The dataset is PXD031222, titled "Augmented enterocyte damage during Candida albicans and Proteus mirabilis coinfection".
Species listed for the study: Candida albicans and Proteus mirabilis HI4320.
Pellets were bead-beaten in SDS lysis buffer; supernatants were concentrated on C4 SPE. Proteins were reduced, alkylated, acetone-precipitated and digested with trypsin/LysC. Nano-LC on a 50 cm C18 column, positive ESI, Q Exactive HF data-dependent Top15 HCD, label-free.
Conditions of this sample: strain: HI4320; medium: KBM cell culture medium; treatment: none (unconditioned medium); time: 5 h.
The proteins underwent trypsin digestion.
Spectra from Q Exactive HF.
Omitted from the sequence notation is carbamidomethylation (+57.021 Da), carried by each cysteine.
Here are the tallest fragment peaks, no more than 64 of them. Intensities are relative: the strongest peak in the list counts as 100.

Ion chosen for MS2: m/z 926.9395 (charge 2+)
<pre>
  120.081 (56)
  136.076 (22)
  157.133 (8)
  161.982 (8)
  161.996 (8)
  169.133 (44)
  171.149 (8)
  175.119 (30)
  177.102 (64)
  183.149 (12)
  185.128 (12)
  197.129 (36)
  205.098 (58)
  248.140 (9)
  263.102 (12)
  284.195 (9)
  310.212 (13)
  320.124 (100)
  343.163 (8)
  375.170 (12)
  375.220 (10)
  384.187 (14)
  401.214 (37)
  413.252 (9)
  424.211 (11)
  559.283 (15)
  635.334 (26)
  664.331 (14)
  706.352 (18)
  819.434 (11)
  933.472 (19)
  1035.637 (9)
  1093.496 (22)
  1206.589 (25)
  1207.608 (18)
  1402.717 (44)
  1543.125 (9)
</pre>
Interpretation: GFDMPVLCNLFGTPER - high, 99%
Modifications: only the fixed ones
Mass error: -0.2 ppm
Share of listed intensity explained: 71%
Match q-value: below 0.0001
Taxon: Proteus mirabilis
Labelled peaks: y1 at 175.119, y3 at 401.214, y5 at 559.283, y6 at 706.352, y7 at 819.434, y8 at 933.472, y10 at 1206.589, y12 at 1402.717, b2 at 205.098, b3 at 320.124, y3-17 at 384.187, a2 at 177.102, int. PV-28 at 169.133, int. PV at 197.129, int. FD at 263.102, int. PVL at 310.212, immonium F at 120.081